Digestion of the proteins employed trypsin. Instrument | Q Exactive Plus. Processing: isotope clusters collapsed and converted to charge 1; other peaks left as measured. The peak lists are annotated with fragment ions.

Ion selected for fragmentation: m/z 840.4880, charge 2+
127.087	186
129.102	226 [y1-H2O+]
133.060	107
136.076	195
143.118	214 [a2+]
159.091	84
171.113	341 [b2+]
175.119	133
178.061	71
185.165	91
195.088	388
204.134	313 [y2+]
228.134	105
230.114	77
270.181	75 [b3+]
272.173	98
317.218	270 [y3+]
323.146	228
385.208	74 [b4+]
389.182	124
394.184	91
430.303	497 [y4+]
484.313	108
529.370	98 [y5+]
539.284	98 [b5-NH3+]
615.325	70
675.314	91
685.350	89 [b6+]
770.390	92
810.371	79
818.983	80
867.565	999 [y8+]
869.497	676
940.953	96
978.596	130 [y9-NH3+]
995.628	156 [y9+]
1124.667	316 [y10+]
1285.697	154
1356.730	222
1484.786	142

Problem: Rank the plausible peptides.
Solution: AVVDK[+43.0058]EQPQLVILGK, 90%

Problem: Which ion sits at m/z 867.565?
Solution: You are looking at y8+ at m/z 867.565, which corresponds to the last 8 residues (PQLVILGK), charge 1+.

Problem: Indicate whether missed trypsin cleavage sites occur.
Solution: Missed cleavages: none.

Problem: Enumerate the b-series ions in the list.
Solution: b2, b3, b4 and b6.